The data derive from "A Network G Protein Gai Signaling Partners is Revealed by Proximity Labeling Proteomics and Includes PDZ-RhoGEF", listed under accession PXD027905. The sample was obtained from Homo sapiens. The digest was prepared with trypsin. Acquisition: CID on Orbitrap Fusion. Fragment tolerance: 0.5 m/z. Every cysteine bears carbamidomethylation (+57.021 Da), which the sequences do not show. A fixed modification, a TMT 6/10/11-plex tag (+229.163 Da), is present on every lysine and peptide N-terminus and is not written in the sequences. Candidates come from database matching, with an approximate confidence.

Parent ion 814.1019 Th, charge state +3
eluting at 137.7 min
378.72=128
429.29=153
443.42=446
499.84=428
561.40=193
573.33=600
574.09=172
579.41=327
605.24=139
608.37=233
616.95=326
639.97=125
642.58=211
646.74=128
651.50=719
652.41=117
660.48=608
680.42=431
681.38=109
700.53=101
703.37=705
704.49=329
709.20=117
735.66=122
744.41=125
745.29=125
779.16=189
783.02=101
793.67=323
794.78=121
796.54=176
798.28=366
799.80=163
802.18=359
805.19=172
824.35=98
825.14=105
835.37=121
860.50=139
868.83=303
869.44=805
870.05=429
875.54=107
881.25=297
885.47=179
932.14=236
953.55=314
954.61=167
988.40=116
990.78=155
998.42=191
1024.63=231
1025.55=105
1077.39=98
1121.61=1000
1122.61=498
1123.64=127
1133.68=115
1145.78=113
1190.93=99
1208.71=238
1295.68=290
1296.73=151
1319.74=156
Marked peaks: 579.41: y5+ | 680.42: y6+ | 793.67: y7+ | 953.55: y8+ | 1024.63: y9+ | 1121.61: y10+ | 1208.71: y11+ | 1295.68: y12+ | 378.72: b4++ | 885.47: b5+ | 443.42: b5++ | 499.84: b6++ | 1145.78: b7+ | 573.33: b7++ | 616.95: b8++ | 1319.74: b9+ | 660.48: b9++ | 709.20: b10++ | 744.41: b11++ | 824.35: b12++ | 881.25: b13++ | 1077.39: b17++ | 1133.68: b18++ | 651.50: b9-H2O++ | 735.66: b11-H2O++ | 561.40: y10++ or y5-H2O+ | 681.38: y6+ iso1 | 794.78: y7+ iso1 | 954.61: y8+ iso1 | 1025.55: y9+ iso1 | 1122.61: y10+ iso1 | 1296.73: y12+ iso1
Proposed peptide: REIQEIFSSPACLTGSFLR (99%)
Calculated mass: 2439.2783 Da
Explained intensity: 57%
Bond coverage: 13 of 18
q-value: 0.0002
Protein: E3 ISG15--protein ligase HERC5 (HERC5, Q9UII4)
Species: Homo sapiens
Measured neutral mass: 2439.284 Da